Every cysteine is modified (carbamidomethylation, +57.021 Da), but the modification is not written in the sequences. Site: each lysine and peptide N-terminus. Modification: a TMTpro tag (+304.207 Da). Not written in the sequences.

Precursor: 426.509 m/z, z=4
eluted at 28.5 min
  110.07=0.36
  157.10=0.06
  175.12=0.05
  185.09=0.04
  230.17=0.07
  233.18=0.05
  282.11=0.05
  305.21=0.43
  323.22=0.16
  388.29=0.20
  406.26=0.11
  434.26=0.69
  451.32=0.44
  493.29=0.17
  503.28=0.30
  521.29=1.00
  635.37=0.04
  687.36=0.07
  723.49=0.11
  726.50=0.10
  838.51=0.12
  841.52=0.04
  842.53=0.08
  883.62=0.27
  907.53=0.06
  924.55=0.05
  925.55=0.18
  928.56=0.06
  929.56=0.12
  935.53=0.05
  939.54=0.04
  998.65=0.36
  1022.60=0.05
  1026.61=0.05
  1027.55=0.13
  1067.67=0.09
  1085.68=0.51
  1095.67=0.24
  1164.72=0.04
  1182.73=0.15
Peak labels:
451.32 → y1+
883.62 → y2+
998.65 → y3+
1085.68 → y4+
1182.73 → y5+
434.26 → b1+
521.29 → b2+
1067.67 → y4-H2O+
1164.72 → y5-H2O+
503.28 → b2-H2O+
687.36 → b4-H2O+
406.26 → a1+
493.29 → a2+
157.10 → SP-CO internal
185.09 → SP internal
635.37 → SDK internal
305.21 → cleaved tag
Call: ESPSDKK
P(correct): 0.99
Modified residues: only the fixed ones
Chemical formula: C56[13C]21H130N12[15N]6O23
Intensity explained: 66%
Backbone bonds with an ion: 6 of 6
Species: Rattus norvegicus
Stretches of unproven order: none

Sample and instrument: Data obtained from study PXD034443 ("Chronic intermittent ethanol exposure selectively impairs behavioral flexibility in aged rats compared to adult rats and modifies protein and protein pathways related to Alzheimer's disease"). Sample species: Rattus norvegicus. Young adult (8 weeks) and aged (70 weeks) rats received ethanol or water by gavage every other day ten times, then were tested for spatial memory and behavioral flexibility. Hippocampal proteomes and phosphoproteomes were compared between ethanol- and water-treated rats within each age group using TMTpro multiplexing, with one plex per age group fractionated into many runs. Sample details: material: hippocampus; time: aged (70 weeks old at start); tmt mix: ethanol gavage and water gavage rats; fraction: 2. enzyme=trypsin. MS used: Q Exactive HF.